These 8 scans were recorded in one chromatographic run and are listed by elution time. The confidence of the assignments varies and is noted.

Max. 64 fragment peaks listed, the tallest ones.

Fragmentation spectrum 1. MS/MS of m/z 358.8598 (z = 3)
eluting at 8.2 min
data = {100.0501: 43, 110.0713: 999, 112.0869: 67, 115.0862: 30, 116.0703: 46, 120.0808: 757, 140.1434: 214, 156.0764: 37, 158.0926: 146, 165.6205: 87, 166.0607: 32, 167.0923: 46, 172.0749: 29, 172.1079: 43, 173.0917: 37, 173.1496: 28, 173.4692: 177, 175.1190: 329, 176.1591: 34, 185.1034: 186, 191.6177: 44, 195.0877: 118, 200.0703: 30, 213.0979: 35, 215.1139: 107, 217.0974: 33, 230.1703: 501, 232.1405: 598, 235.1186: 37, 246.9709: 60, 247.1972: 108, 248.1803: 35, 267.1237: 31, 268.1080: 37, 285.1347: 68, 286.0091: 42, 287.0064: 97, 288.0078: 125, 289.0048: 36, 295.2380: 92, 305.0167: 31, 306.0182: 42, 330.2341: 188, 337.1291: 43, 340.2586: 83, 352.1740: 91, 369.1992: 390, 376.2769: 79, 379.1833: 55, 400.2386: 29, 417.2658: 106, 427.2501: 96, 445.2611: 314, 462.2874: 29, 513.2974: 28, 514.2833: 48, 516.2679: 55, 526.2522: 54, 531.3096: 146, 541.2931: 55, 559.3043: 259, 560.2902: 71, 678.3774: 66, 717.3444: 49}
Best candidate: [TMT6plex]-QSNFHGR, 98%
Elemental formula: C43[13C]4H72N15[15N]O13
Theoretical neutral mass: 1073.5569 Da
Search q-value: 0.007
Protein match: Mitochondrial outer membrane protein porin (CTHT_0063120, G0SEB1)
Residues: 119-125
Observed mass: 1073.558 Da
Marked peaks: {"imm H": 110.0713, "imm R-NH3": 112.0869, "imm F": 120.0808, "y1-NH3": 158.0926, "HG-CO internal": 167.0923, "y1": 175.1190, "y3^2": 185.1034, "HG internal": 195.0877, "y2-NH3": 215.1139, "cleaved tag": 230.1703, "y2": 232.1405, "FH internal": 285.1347, "a1": 330.2341, "y3-NH3": 352.1740, "y3": 369.1992, "a2": 417.2658, "b2-H2O": 427.2501, "b2": 445.2611, "y4": 516.2679, "a3": 531.3096, "b3-H2O": 541.2931, "b3": 559.3043, "y6": 717.3444}

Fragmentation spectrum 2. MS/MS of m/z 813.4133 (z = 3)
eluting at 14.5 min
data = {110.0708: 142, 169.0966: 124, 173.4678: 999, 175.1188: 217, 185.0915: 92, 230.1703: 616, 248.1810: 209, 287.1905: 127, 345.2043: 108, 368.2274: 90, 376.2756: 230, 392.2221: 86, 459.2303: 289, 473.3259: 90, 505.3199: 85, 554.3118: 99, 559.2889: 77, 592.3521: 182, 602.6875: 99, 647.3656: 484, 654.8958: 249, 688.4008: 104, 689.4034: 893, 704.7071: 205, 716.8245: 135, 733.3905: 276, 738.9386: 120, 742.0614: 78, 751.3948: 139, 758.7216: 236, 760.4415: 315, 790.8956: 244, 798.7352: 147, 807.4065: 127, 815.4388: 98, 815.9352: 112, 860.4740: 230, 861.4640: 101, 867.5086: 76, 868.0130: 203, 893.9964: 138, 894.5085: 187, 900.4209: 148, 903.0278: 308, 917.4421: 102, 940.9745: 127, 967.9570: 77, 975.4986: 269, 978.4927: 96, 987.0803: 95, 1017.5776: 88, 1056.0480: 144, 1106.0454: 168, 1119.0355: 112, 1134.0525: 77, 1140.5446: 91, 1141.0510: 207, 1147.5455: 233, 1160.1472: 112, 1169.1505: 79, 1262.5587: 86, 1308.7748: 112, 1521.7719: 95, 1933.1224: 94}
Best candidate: [TMT6plex]-AEESRDPSSSTTTTATTTPLR, 90%
Elemental formula: C96[13C]4H169N28[15N]O41
Theoretical neutral mass: 2437.2135 Da
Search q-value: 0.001
Protein match: Actin-related protein (CTHT_0007280, G0RYN1)
Residues: 24-44
Observed mass: 2437.218 Da
Marked peaks: {"y1": 175.1188, "cleaved tag": 230.1703, "y3-NH3": 368.2274, "b6^2": 459.2303, "b3": 559.2889, "y6": 688.4008, "precursor-H2O^3": 807.4065, "y8": 860.4740, "b6-NH3": 900.4209, "b6": 917.4421, "b17-H2O^2": 967.9570, "y15": 1521.7719}

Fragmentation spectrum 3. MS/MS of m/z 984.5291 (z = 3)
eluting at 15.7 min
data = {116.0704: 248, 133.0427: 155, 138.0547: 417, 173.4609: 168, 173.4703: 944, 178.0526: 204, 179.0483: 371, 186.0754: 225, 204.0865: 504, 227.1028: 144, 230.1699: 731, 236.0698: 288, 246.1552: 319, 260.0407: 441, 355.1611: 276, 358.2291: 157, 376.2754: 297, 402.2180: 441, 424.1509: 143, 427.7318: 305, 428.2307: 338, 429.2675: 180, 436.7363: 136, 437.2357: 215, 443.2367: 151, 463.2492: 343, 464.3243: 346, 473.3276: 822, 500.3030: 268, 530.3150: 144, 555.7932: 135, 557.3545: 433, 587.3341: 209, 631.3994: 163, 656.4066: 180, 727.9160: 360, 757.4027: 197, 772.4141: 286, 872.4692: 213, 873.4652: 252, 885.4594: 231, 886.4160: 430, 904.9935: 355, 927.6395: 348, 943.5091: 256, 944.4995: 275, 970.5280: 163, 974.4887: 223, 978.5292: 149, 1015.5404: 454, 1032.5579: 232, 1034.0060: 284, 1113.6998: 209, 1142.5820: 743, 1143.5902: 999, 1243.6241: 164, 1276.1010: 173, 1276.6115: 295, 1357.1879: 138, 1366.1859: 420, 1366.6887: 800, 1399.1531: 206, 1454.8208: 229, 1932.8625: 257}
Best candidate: [TMT6plex]-QAASGQTAAQPEQPEDGEPK[TMT6plex]PK[TMT6plex], 99%
Elemental formula: C118[13C]12H210N31[15N]3O43
Theoretical neutral mass: 2950.5605 Da
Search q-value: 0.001
Protein match: Uncharacterized protein (CTHT_0000880, G0RYX1)
Residues: 245-266
Observed mass: 2950.565 Da
Marked peaks: {"cleaved tag": 230.1699, "QPE internal": 355.1611, "b1": 358.2291, "y1": 376.2754, "b2": 429.2675, "y4^2": 464.3243, "y2": 473.3276, "b3": 500.3030, "y6^2": 557.3545, "b4": 587.3341, "y9^2": 727.9160, "b6": 772.4141, "b7": 873.4652, "y12^2": 904.9935, "y4": 927.6395, "b8": 944.4995, "precursor-H2O^3": 978.5292, "b9": 1015.5404, "y6": 1113.6998, "b10": 1143.5902, "y9": 1454.8208}

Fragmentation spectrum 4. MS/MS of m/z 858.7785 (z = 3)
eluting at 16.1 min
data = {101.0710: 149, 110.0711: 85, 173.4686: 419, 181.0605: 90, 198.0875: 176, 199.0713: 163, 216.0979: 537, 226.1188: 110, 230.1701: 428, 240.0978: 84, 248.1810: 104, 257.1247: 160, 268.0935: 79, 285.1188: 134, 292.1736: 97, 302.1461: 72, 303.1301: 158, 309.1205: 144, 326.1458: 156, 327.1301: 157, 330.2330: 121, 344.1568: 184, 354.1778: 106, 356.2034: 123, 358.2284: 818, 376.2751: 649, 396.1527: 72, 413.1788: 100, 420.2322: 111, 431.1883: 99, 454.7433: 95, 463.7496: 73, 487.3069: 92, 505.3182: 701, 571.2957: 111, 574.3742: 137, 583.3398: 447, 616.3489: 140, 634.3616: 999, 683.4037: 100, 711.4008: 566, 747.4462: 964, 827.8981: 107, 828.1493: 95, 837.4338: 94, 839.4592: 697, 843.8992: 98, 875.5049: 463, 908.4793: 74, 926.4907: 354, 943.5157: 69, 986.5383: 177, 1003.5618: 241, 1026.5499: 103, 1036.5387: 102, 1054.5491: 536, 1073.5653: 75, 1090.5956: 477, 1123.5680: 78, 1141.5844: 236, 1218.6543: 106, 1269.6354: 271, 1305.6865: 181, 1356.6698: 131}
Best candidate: [TMT6plex]-QPQQQSQSQSQSQQLEEK[TMT6plex], 99%
Elemental formula: C100[13C]8H178N30[15N]2O40
Theoretical neutral mass: 2573.3087 Da
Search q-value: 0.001
Protein match: cyclin-dependent kinase (CTHT_0071000, G0SFI9)
Residues: 52-69
Observed mass: 2573.314 Da
Marked peaks: {"imm Q": 101.0710, "QS-H2O internal": 198.0875, "QS internal": 216.0979, "PQ internal": 226.1188, "cleaved tag": 230.1701, "QQ internal": 257.1247, "SQS-H2O internal": 285.1188, "SQS internal": 303.1301, "QQS-H2O internal": 326.1458, "a1": 330.2330, "QQS internal": 344.1568, "PQQ internal": 354.1778, "b1": 358.2284, "y1": 376.2751, "QSQS internal": 431.1883, "y2-H2O": 487.3069, "y2": 505.3182, "b3": 583.3398, "y3-H2O": 616.3489, "y3": 634.3616, "a4": 683.4037, "b4": 711.4008, "y4": 747.4462, "b5": 839.4592, "y5": 875.5049, "b6-H2O": 908.4793, "b6": 926.4907, "y6-NH3": 986.5383, "y6": 1003.5618, "a7": 1026.5499, "b7-H2O": 1036.5387, "b7": 1054.5491, "y7-NH3": 1073.5653, "y7": 1090.5956, "b8-H2O": 1123.5680, "b8": 1141.5844, "y8": 1218.6543, "b9": 1269.6354, "y9": 1305.6865, "b10": 1356.6698}

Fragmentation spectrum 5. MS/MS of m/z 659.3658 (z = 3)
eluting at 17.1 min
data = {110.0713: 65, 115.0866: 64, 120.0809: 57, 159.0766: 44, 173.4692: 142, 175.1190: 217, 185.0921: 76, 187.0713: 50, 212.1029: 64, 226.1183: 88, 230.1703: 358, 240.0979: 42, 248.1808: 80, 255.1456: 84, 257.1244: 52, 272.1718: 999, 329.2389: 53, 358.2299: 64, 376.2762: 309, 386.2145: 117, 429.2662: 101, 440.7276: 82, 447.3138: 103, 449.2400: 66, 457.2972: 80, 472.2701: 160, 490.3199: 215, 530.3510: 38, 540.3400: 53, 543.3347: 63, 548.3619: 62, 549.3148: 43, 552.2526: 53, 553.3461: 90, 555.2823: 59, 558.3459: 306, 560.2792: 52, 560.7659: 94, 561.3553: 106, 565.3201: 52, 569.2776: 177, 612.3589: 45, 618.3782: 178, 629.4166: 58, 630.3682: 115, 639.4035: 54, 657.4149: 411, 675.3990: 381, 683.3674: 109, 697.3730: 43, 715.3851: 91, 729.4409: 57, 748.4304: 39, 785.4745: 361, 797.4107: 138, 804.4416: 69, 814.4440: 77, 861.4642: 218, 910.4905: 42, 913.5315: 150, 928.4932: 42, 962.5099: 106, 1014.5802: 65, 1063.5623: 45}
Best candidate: [TMT6plex]-VQTVQQTTGEGGANK[TMT6plex], 99%
Elemental formula: C77[13C]8H144N22[15N]2O29
Theoretical neutral mass: 1975.0740 Da
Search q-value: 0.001
Protein match: Putative FAD binding protein (CTHT_0038400, G0S8K4)
Residues: 216-230
Observed mass: 1975.076 Da
Marked peaks: {"TG internal": 159.0766, "GE internal": 187.0713, "cleaved tag": 230.1703, "QQ internal": 257.1244, "b1": 329.2389, "y1": 376.2762, "b2": 457.2972, "y2": 490.3199, "a3": 530.3510, "b3-H2O": 540.3400, "b3": 558.3459, "y3": 561.3553, "y4": 618.3782, "a4": 629.4166, "b4-H2O": 639.4035, "b4": 657.4149, "y5": 675.3990, "b5": 785.4745, "y6": 804.4416, "y7": 861.4642, "b6": 913.5315, "y8": 962.5099, "b7": 1014.5802, "y9": 1063.5623}

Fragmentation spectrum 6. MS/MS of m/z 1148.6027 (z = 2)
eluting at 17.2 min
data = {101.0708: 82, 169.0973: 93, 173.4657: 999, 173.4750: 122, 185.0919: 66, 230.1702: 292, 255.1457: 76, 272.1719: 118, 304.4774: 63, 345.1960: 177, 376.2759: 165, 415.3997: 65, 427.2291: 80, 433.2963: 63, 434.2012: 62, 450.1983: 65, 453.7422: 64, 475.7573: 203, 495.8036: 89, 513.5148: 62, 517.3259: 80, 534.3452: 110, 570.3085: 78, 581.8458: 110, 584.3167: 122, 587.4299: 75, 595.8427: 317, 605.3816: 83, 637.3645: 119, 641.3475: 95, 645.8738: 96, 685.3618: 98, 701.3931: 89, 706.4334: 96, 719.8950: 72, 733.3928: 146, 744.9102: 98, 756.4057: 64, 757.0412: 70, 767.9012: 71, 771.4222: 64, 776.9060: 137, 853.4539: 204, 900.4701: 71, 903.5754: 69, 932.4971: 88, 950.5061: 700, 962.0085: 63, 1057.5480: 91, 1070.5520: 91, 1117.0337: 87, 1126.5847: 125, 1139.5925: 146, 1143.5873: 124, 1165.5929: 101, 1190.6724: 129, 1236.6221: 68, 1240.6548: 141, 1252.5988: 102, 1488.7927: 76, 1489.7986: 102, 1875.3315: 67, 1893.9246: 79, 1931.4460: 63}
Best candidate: [TMT6plex]-DGPAAGTTGVSTSSTATATGK[TMT6plex], 99%
Elemental formula: C89[13C]8H164N24[15N]2O37
Theoretical neutral mass: 2295.1960 Da
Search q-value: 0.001
Protein match: Cyclin dependent-like protein (CTHT_0002560, G0RZD3)
Residues: 351-371
Observed mass: 2295.191 Da
Marked peaks: {"cleaved tag": 230.1702, "b1": 345.1960, "y1": 376.2759, "y2": 433.2963, "y3-NH3": 517.3259, "y3": 534.3452, "b4": 570.3085, "y4": 605.3816, "b5": 641.3475, "y5": 706.4334, "b8": 900.4701, "precursor-H2O^2": 1139.5925, "b11": 1143.5873, "y11": 1240.6548}

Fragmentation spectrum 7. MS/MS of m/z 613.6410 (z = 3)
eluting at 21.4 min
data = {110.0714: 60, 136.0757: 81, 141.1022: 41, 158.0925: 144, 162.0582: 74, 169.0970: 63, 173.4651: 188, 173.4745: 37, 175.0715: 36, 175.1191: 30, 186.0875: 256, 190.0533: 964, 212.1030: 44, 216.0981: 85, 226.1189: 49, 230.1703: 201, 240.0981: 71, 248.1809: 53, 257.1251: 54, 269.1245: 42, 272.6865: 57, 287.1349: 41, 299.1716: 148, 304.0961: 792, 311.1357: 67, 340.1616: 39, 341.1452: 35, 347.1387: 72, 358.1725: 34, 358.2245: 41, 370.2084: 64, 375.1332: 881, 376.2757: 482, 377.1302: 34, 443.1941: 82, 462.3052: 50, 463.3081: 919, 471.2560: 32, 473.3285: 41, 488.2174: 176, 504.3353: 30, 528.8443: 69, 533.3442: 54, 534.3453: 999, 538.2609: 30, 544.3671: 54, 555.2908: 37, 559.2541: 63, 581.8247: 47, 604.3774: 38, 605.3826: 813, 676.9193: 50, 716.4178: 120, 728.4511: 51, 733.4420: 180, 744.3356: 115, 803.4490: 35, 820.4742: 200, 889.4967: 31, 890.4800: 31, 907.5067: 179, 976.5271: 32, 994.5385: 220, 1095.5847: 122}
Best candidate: [Acetyl]-M[Oxidation]NALANATSSSQAASK[TMT6plex], 99%
Elemental formula: C71[13C]4H128N21[15N]O29S
Theoretical neutral mass: 1837.9043 Da
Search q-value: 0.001
Protein match: adenine phosphoribosyltransferase (CTHT_0058720, G0SCX6)
Residues: 1-16
Observed mass: 1837.901 Da
Marked peaks: {"NA-CO internal": 158.0925, "a1": 162.0582, "SS internal": 175.0715, "NA internal": 186.0875, "b1": 190.0533, "SQ internal": 216.0981, "cleaved tag": 230.1703, "b2-CH4SO": 240.0981, "ANA internal": 257.1251, "NAT-H2O internal": 269.1245, "NAT internal": 287.1349, "NAL internal": 299.1716, "b2": 304.0961, "b3-CH4SO": 311.1357, "a3": 347.1387, "ANAT internal": 358.1725, "NALA internal": 370.2084, "b3": 375.1332, "y1": 376.2757, "y2": 463.3081, "b4": 488.2174, "y3": 534.3453, "b5": 559.2541, "y4": 605.3826, "y5-NH3": 716.4178, "y5": 733.4420, "b7": 744.3356, "y6-NH3": 803.4490, "y6": 820.4742, "y7-H2O": 889.4967, "y7-NH3": 890.4800, "y7": 907.5067, "y8-H2O": 976.5271, "y8": 994.5385, "y9": 1095.5847}

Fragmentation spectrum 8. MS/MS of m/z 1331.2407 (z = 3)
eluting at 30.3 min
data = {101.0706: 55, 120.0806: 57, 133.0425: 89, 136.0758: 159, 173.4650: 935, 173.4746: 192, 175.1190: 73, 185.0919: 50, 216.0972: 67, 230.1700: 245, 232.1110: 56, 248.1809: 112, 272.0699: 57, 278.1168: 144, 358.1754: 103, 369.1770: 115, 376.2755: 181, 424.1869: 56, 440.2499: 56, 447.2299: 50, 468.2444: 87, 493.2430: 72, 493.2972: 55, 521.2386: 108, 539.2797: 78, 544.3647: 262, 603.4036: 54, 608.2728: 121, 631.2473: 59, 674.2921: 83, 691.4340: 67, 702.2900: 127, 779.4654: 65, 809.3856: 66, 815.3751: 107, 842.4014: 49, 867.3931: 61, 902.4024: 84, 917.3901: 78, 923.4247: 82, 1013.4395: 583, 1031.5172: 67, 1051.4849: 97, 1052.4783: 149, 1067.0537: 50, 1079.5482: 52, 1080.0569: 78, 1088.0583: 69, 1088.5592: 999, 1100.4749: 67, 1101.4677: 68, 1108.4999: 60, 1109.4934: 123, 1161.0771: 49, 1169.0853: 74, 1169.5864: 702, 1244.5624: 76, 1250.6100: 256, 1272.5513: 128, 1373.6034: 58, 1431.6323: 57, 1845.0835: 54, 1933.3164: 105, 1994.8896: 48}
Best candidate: [TMT6plex]-YQQC[Carbamidomethyl]GGQGYTGC[Carbamidomethyl]TQC[Carbamidomethyl]VPGSTC[Carbamidomethyl]QAISPPYYSQC[Carbamidomethyl]V, 60% / something unlisted, 40%
Observed mass: 3990.700 Da
Marked peaks: {"imm Q": 101.0706, "imm C(cam)": 133.0425, "imm Y": 136.0758, "cleaved tag": 230.1700, "y2": 278.1168, "a2": 493.2972, "b4": 809.3856, "b6": 923.4247, "y8": 1013.4395, "b7": 1051.4849, "y9": 1100.4749, "b8": 1108.4999}

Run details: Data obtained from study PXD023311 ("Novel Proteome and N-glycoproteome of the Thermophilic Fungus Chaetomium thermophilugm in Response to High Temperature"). This sample is of Thermochaetoides thermophila origin. Conditions of this sample: strain: CGMCC 3.17990; material: mycelium; medium: CCM medium; time: 3 days growth; temperature: 30, 50 and 55 °C mixed in one TMT set; fraction: 2. The proteins were cleaved with trypsin. Instrument: Q Exactive Plus, HCD.